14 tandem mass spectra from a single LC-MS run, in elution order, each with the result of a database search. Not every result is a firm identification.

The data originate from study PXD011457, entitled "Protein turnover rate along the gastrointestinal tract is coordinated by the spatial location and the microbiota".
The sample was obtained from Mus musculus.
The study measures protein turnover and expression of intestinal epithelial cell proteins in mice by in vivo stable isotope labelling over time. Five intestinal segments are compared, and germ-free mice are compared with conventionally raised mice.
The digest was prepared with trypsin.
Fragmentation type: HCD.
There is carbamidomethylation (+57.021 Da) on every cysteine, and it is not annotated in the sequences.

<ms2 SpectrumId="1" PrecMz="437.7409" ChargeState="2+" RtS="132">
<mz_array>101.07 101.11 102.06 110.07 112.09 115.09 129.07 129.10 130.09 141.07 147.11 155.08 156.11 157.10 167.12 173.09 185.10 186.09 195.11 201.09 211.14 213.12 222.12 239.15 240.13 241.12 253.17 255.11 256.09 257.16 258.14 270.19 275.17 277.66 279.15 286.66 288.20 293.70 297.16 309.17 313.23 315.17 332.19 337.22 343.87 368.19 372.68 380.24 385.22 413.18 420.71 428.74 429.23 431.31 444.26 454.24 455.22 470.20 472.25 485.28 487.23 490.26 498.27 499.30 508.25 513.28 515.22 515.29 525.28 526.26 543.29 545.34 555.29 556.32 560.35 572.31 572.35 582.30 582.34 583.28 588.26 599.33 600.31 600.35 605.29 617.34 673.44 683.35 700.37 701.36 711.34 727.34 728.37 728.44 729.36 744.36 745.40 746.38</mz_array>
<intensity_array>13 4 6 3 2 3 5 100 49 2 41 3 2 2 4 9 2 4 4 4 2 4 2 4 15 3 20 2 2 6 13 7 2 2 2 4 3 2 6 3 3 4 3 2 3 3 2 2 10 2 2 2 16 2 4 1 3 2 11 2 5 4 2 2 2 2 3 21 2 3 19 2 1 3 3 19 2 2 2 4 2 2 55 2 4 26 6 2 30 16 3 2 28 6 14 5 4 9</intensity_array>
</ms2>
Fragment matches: 147.11 (y1); 275.17 (y2); 332.19 (y3); 490.26 (y5); 605.29 (y6); 270.19 (b2); 385.22 (b3); 472.25 (b4); 543.29 (b5); 600.31 (b6); 728.37 (b7); 129.10 (y1-H2O); 130.09 (y1-NH3); 257.16 (y2-H2O); 258.14 (y2-NH3); 315.17 (y3-NH3); 588.26 (y6-NH3); 744.36 (y7-NH3); 372.68 (y7-NH3^2+); 253.17 (b2-NH3); 368.19 (b3-NH3); 454.24 (b4-H2O); 455.22 (b4-NH3); 525.28 (b5-H2O); 526.26 (b5-NH3); 582.30 (b6-H2O); 583.28 (b6-NH3); 711.34 (b7-NH3); 444.26 (a4); 515.29 (a5); 572.31 (a6); 700.37 (a7); 428.74 (precursor-H2O^2+); 429.23 (precursor-NH3^2+); 129.07 (internal AG); 186.09 (internal GQ); 101.07 (immonium Q); 101.11 (immonium K); 112.09 (immonium R-NH3)
Match: IRDSAGQK
ID confidence: confident, 99%
Backbone bonds with an ion: 6 of 7 | Protein match: 6-phosphogluconate dehydrogenase, decarboxylating (Pgd, Q9DCD0)

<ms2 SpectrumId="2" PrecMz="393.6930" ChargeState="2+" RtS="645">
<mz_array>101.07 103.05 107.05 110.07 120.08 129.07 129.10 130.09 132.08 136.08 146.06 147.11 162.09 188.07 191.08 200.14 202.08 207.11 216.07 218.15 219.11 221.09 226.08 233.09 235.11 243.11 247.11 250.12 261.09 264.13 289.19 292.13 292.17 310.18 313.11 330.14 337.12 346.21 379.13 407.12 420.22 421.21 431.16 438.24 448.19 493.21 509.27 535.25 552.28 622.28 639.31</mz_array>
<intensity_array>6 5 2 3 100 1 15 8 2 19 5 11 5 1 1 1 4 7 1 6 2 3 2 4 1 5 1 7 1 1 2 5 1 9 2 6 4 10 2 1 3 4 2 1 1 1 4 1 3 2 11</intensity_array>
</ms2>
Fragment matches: 147.11 (y1); 218.15 (y2); 289.19 (y3); 346.21 (y4); 509.27 (y5); 129.10 (y1-H2O); 130.09 (y1-NH3); 200.14 (y2-H2O); 261.09 (b2-NH3); 250.12 (a2); 292.13 (internal YGA); 136.08 (immonium Y)
Match: NYYGAAK
ID confidence: probable, 90%
Backbone bonds with an ion: 5 of 6 | Protein match: Dihydropyrimidine dehydrogenase [NADP(+)] (Dpyd, Q8CHR6)

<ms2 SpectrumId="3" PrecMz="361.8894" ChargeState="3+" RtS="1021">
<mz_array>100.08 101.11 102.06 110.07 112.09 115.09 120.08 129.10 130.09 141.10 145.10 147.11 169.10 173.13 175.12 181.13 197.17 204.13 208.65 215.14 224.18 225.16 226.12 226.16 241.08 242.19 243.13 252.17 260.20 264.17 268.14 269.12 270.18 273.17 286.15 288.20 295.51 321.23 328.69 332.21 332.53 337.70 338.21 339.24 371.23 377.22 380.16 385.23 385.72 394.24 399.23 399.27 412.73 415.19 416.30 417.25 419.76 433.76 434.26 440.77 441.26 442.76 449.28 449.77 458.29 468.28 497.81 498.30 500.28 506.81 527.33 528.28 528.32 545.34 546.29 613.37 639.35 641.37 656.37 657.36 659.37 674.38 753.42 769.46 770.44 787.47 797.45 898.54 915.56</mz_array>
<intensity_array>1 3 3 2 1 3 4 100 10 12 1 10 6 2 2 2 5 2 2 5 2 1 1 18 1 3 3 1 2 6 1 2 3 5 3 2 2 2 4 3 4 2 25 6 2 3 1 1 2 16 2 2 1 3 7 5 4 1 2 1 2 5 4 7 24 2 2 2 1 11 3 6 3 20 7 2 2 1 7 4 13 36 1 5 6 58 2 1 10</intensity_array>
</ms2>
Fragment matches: 147.11 (y1); 260.20 (y2); 416.30 (y3); 208.65 (y3^2+); 545.34 (y4); 273.17 (y4^2+); 674.38 (y5); 337.70 (y5^2+); 787.47 (y6); 394.24 (y6^2+); 915.56 (y7); 458.29 (y7^2+); 506.81 (y8^2+); 338.21 (y8^3+); 169.10 (b2); 412.73 (b7^2+); 129.10 (y1-H2O); 130.09 (y1-NH3); 242.19 (y2-H2O); 399.27 (y3-NH3); 527.33 (y4-H2O); 528.32 (y4-NH3); 264.17 (y4-H2O^2+); 656.37 (y5-H2O); 657.36 (y5-NH3); 328.69 (y5-H2O^2+); 769.46 (y6-H2O); 770.44 (y6-NH3); 385.23 (y6-H2O^2+); 385.72 (y6-NH3^2+); 898.54 (y7-NH3); 449.28 (y7-H2O^2+); 449.77 (y7-NH3^2+); 497.81 (y8-H2O^2+); 498.30 (y8-NH3^2+); 141.10 (a2); 215.14 (internal LE-CO); 226.16 (internal PK); 243.13 (internal LE); 268.14 (internal ER-H2O); 286.15 (internal ER); 339.24 (internal PKL); 371.23 (internal KLE); 415.19 (internal EER); 468.28 (internal PKLE); 528.28 (internal LEER); 753.42 (internal PKLEER); 101.11 (immonium K); 102.06 (immonium E); 112.09 (immonium R-NH3)
Match: APKLEERLK
ID confidence: confident, 99%
Backbone bonds with an ion: 8 of 8 | Protein match: Glutaredoxin-3 (Glrx3, Q9CQM9)

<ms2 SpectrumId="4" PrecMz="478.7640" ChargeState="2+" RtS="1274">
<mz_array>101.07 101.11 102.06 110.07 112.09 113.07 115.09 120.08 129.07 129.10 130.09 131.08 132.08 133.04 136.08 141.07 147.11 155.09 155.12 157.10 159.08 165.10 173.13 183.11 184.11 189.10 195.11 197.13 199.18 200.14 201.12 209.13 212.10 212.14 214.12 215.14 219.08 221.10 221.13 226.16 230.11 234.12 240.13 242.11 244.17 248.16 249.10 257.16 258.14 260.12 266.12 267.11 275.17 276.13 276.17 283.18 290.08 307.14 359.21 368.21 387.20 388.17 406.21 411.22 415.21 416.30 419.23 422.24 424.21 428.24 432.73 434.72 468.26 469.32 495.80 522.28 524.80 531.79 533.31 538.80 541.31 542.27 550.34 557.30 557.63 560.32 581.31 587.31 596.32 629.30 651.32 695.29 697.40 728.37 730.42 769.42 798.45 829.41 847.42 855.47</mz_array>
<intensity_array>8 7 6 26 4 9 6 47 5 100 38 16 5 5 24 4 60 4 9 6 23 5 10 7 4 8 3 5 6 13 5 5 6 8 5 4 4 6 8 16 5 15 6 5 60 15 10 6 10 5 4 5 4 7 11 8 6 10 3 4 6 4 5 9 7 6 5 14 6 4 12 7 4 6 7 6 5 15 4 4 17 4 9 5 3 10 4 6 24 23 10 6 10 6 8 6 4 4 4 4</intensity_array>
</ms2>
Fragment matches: 147.11 (y1); 275.17 (y2); 422.24 (y3); 550.34 (y4); 697.40 (y5); 798.45 (y6); 855.47 (y7); 428.24 (y7^2+); 159.08 (b2); 260.12 (b3); 129.10 (y1-H2O); 130.09 (y1-NH3); 257.16 (y2-H2O); 258.14 (y2-NH3); 533.31 (y4-NH3); 419.23 (y7-H2O^2+); 141.07 (b2-H2O); 242.11 (b3-H2O); 131.08 (a2); 101.07 (immonium Q); 101.11 (immonium K); 120.08 (immonium F)
Match: TGTFKFQK
ID confidence: confident, 99%
Backbone bonds with an ion: 7 of 7 | Protein match: Long-chain fatty acid transport protein 4 (Slc27a4, Q91VE0)
Looks chimeric with: AGTVSMYTK/2 at m/z 479.24, with 129.07 (b2); 230.11 (b3); 248.16 (y2); 411.22 (y3); 542.27 (y4); 629.30 (y5); 728.37 (y6); 829.41 (y7)

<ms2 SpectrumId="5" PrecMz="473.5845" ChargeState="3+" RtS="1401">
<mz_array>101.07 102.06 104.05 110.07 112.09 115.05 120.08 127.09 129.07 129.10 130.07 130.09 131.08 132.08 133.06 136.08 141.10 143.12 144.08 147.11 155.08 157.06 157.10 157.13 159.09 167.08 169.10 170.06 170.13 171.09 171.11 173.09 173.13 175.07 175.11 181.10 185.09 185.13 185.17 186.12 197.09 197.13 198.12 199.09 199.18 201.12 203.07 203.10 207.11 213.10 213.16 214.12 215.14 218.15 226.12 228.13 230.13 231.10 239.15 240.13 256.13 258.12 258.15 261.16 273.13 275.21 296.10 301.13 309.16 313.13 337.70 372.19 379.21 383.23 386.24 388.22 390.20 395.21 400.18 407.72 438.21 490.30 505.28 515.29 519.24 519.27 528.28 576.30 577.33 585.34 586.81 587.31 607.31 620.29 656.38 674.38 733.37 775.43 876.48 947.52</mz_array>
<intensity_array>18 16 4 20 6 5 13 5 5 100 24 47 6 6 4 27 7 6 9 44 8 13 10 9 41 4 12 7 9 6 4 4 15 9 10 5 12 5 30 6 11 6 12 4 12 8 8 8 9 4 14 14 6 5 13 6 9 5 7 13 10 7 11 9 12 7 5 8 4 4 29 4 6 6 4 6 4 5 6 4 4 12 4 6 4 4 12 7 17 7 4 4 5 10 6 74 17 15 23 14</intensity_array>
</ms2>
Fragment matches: none made
Match: not identified

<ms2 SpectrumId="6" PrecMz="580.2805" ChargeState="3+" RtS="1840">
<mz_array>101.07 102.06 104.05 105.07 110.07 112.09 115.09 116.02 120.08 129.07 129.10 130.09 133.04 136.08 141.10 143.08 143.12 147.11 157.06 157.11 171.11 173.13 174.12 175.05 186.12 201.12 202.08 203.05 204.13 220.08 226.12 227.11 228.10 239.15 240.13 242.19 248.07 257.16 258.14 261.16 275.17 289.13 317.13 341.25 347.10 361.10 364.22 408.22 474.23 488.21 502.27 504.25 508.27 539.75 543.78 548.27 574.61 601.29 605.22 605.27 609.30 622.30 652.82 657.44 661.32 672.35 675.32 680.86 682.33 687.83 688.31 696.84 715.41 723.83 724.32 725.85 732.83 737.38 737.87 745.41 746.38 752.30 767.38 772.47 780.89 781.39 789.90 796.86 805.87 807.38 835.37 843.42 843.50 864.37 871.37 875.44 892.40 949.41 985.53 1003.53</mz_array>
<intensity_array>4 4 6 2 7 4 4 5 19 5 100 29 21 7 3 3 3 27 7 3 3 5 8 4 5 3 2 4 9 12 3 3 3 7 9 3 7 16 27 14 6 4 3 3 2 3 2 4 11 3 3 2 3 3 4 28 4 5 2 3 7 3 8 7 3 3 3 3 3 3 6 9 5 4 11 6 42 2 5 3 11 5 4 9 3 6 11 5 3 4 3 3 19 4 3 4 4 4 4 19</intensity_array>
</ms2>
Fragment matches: 147.11 (y1); 275.17 (y2); 680.86 (y11^2+); 746.38 (y12^2+); 789.90 (y13^2+); 248.07 (b2); 864.37 (b7); 675.32 (b11^2+); 732.83 (b12^2+); 796.86 (b13^2+); 129.10 (y1-H2O); 130.09 (y1-NH3); 257.16 (y2-H2O); 258.14 (y2-NH3); 672.35 (y11-NH3^2+); 737.38 (y12-H2O^2+); 737.87 (y12-NH3^2+); 780.89 (y13-H2O^2+); 781.39 (y13-NH3^2+); 361.10 (b3-H2O); 605.22 (b5-NH3); 723.83 (b12-H2O^2+); 724.32 (b12-NH3^2+); 133.04 (a1); 220.08 (a2); 574.61 (precursor-NH3^3+); 488.21 (internal SRED); 101.07 (immonium Q); 102.06 (immonium E); 104.05 (immonium M); 112.09 (immonium R-NH3)
Match: CSMSRLELSREDQK
ID confidence: confident, 99%
Backbone bonds with an ion: 7 of 13 | Protein match: Baculoviral IAP repeat-containing protein 1b (Naip2, Q9QUK4)

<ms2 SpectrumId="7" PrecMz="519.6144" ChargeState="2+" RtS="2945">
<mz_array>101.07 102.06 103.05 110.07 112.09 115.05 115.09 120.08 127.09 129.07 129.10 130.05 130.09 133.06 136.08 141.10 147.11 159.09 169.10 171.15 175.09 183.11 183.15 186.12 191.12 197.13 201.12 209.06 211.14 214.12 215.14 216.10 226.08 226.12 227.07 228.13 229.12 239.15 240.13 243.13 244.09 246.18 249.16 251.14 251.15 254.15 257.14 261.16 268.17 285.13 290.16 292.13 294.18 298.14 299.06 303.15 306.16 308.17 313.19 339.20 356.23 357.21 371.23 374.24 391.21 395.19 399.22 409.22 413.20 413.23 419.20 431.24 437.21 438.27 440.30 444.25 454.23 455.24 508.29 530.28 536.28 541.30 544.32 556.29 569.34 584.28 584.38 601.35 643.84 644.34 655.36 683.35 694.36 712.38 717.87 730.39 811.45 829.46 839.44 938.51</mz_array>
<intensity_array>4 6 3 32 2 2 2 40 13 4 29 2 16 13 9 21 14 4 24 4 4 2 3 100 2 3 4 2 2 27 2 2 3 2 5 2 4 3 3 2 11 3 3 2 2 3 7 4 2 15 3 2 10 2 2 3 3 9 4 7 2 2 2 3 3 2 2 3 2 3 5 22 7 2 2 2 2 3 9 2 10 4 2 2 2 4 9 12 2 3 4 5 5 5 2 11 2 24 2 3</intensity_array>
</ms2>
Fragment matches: none made
Match: not identified

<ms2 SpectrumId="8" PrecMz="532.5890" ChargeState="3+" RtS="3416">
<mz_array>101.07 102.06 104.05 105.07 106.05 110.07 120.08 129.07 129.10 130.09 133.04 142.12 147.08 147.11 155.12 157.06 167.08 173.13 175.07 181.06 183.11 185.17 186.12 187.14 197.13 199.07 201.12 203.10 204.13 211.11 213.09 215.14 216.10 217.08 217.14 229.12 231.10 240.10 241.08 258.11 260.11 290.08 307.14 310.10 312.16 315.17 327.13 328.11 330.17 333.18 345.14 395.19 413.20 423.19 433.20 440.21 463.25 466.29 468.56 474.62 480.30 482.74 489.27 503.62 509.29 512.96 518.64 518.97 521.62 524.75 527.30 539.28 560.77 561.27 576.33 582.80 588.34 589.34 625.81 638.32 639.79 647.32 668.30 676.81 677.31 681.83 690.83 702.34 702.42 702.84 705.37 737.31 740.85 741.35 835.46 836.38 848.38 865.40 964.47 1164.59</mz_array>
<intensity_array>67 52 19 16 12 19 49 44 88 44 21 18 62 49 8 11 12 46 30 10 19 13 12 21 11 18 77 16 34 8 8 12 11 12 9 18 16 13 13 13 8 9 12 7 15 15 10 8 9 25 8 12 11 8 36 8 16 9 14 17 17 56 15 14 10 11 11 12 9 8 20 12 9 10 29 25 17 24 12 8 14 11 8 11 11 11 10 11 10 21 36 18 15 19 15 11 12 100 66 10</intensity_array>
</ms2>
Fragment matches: 147.11 (y1); 307.14 (y2); 463.25 (y3); 576.33 (y4); 705.37 (y5); 865.40 (y6); 433.20 (y6^2+); 964.47 (y7); 482.74 (y7^2+); 539.28 (y8^2+); 1164.59 (y9); 582.80 (y9^2+); 647.32 (y10^2+); 175.07 (b2); 129.10 (y1-H2O); 130.09 (y1-NH3); 848.38 (y6-NH3); 638.32 (y10-H2O^2+); 702.34 (y11-H2O^2+); 702.84 (y11-NH3^2+); 157.06 (b2-H2O); 147.08 (a2); 312.16 (internal ESI-H2O); 327.13 (internal SQE-H2O); 330.17 (internal ESI); 345.14 (internal SQE); 101.07 (immonium Q); 102.06 (immonium E); 133.04 (immonium C(cam))
Match: SSQESIVCELRCK
ID confidence: confident, 99%
Backbone bonds with an ion: 11 of 12 | Protein match: CDKN2A-interacting protein (Cdkn2aip, Q8BI72)

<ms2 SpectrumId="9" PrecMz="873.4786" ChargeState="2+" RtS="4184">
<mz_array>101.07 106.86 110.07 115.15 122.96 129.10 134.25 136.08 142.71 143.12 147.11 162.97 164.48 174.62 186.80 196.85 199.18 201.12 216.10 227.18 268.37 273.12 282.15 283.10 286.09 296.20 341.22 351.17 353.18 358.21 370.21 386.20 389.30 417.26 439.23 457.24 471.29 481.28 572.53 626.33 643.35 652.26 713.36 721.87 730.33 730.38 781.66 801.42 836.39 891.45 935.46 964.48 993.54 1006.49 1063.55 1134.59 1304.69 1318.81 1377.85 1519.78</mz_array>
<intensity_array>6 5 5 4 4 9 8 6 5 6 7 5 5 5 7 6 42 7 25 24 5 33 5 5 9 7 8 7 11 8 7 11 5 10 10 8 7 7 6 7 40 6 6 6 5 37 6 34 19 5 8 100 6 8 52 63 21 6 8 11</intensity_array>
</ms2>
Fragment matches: 147.11 (y1); 417.26 (y3); 643.35 (y5); 730.38 (y6); 801.42 (y7); 964.48 (y8); 1063.55 (y9); 1134.59 (y10); 1304.69 (y12); 1519.78 (y14); 227.18 (b2); 129.10 (y1-H2O); 626.33 (y5-NH3); 713.36 (y6-NH3); 296.20 (b3-H2O); 481.28 (b5-H2O); 199.18 (a2); 201.12 (internal LS); 216.10 (internal SQ); 273.12 (internal SQG); 341.22 (internal GLAV); 370.21 (internal QGLA); 386.20 (internal LSQG); 101.07 (immonium Q); 136.08 (immonium Y)
Match: LLSQGLAVYASPENRK
ID confidence: confident, 99%
Backbone bonds with an ion: 10 of 15 | Protein match: Large ribosomal subunit protein bL9m (Mrpl9, Q99N94)

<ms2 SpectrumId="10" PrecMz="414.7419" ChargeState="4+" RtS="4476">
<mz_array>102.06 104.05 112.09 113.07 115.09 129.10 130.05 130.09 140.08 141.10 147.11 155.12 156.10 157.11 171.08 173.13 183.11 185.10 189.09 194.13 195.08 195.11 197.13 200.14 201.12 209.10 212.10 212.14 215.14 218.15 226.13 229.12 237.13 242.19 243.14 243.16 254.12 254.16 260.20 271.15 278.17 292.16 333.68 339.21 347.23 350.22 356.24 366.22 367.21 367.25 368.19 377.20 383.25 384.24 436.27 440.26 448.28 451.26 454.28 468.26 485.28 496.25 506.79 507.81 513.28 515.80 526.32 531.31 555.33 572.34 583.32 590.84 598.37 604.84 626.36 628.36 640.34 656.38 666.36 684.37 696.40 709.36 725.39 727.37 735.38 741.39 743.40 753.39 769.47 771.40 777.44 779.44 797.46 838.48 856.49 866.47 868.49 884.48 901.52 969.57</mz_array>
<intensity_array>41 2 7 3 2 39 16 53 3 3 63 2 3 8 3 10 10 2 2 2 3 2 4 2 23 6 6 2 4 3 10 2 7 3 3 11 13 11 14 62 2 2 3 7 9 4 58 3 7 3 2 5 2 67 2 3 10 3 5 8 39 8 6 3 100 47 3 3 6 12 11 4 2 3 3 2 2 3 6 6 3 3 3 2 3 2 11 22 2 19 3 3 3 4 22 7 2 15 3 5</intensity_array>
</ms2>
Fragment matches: 147.11 (y1); 260.20 (y2); 347.23 (y3); 448.28 (y4); 777.44 (y7); 515.80 (y9^2+); 572.34 (y10^2+); 271.15 (b2); 384.24 (b3); 513.28 (b4); 626.36 (b5); 440.26 (b7^2+); 604.84 (b10^2+); 129.10 (y1-H2O); 130.09 (y1-NH3); 242.19 (y2-H2O); 506.79 (y9-H2O^2+); 254.12 (b2-NH3); 366.22 (b3-H2O); 367.21 (b3-NH3); 496.25 (b4-NH3); 531.31 (b9-H2O^2+); 243.16 (a2); 356.24 (a3); 485.28 (a4); 598.37 (a5); 171.08 (internal TS-H2O); 173.13 (internal LS-CO); 183.11 (internal LS-H2O); 189.09 (internal TS); 201.12 (internal LS); 215.14 (internal LE-CO); 243.14 (internal LE); 254.16 (internal PR); 367.25 (internal LPR); 454.28 (internal PRLS); 583.32 (internal PRLSE); 684.37 (internal PRLSET); 102.06 (immonium E); 112.09 (immonium R-NH3)
Match: RNLELPRLSETSIK
ID confidence: confident, 99%
Backbone bonds with an ion: 9 of 13 | Protein match: LIM domain and actin-binding protein 1 (Lima1, Q9ERG0)

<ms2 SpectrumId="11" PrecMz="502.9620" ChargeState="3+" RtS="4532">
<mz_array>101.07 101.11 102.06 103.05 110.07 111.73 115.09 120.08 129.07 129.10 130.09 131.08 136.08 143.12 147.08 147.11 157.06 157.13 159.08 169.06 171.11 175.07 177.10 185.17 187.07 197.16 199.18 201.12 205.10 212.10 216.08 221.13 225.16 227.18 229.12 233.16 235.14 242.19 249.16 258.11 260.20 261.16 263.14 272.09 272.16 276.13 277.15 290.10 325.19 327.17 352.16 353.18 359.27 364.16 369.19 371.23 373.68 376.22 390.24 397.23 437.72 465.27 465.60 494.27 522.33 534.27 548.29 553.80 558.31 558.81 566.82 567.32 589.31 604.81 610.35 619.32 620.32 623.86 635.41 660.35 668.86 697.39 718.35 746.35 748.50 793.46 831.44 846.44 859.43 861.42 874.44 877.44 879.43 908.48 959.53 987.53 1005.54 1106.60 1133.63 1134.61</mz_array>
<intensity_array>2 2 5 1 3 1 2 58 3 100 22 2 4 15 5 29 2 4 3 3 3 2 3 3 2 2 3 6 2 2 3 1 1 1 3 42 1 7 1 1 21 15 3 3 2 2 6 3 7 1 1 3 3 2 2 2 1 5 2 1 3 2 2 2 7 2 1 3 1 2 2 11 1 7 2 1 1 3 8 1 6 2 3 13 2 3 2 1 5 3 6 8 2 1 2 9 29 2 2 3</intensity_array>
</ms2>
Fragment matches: 147.11 (y1); 260.20 (y2); 793.46 (y6); 397.23 (y6^2+); 908.48 (y7); 1005.54 (y8); 1133.63 (y9); 567.32 (y9^2+); 623.86 (y10^2+); 697.39 (y11^2+); 465.27 (y11^3+); 261.16 (b2); 129.10 (y1-H2O); 130.09 (y1-NH3); 242.19 (y2-H2O); 371.23 (y3-H2O); 620.32 (y5-NH3); 987.53 (y8-H2O); 494.27 (y8-H2O^2+); 558.31 (y9-H2O^2+); 558.81 (y9-NH3^2+); 233.16 (a2); 369.19 (internal PDR); 534.27 (internal RTFE); 746.35 (internal PDRTFE); 101.11 (immonium K); 102.06 (immonium E); 120.08 (immonium F); 465.60 (y11^3+ iso1)
Match: IFIKPDRTFELK
ID confidence: confident, 99%
Backbone bonds with an ion: 8 of 11 | Protein match: Large ribosomal subunit protein uL11m (Mrpl11, Q9CQF0)

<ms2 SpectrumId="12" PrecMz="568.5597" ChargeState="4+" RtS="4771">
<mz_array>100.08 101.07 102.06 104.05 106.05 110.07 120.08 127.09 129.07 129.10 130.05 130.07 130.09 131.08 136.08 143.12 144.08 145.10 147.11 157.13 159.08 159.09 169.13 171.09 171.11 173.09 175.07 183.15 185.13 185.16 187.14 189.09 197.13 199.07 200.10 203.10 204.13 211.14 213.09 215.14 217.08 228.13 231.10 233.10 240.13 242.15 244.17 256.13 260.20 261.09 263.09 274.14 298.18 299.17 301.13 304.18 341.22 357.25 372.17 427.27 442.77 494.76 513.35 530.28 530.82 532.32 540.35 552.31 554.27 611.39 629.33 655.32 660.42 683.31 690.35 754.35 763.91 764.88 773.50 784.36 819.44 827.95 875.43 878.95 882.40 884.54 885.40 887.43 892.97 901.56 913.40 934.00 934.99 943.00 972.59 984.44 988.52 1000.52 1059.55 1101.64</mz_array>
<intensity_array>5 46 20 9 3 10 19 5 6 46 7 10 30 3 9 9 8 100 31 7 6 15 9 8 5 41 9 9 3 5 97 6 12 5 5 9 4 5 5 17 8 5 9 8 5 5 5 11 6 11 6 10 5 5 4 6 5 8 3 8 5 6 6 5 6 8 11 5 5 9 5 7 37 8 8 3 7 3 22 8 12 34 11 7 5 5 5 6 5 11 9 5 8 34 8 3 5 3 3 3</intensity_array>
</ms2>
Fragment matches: 147.11 (y1); 260.20 (y2); 357.25 (y3); 513.35 (y4); 660.42 (y5); 773.50 (y6); 901.56 (y7); 972.59 (y8); 1101.64 (y9); 827.95 (y14^2+); 552.31 (y14^3+); 943.00 (y16^2+); 173.09 (b2); 274.14 (b3); 129.10 (y1-H2O); 130.09 (y1-NH3); 884.54 (y7-NH3); 442.77 (y7-NH3^2+); 819.44 (y14-NH3^2+); 934.00 (y16-H2O^2+); 256.13 (b3-H2O); 145.10 (a2); 554.27 (internal PRGNE); 683.31 (internal PRGNEE); 101.07 (immonium Q); 102.06 (immonium E); 120.08 (immonium F)
Match: TATITEPRGNEEAQIFRPLK
ID confidence: confident, 99%
Backbone bonds with an ion: 13 of 19 | Protein match: 116 kDa U5 small nuclear ribonucleoprotein component (Eftud2, O08810)

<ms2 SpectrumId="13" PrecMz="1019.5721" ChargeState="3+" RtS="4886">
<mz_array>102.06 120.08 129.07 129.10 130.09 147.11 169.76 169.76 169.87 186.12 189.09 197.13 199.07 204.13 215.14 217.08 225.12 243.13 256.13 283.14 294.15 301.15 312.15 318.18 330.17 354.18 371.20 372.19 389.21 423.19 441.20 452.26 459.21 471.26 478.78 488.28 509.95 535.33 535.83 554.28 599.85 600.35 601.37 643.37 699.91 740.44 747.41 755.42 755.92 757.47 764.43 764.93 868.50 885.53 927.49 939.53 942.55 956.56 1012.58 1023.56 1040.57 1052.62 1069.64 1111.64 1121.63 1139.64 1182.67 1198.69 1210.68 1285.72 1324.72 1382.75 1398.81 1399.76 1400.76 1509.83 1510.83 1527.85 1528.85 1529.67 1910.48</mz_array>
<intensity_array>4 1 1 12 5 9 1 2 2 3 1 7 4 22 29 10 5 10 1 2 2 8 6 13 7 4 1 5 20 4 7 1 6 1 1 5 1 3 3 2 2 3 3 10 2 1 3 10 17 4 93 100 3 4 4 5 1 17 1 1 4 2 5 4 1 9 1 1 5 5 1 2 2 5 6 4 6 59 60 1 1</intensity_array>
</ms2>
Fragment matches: none made
Match: none found

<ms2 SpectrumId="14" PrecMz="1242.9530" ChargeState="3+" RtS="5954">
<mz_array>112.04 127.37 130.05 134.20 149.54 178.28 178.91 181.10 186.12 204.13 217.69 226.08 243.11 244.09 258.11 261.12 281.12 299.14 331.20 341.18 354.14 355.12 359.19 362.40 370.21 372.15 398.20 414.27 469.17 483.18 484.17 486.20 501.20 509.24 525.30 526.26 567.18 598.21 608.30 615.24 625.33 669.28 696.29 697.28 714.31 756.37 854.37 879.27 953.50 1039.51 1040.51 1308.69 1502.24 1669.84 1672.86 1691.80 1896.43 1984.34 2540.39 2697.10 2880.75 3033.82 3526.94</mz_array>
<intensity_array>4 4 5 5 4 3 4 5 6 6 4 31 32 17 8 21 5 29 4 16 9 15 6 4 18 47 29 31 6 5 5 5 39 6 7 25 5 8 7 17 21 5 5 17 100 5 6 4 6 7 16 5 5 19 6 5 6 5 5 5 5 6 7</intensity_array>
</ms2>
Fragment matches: none made
Match: unassigned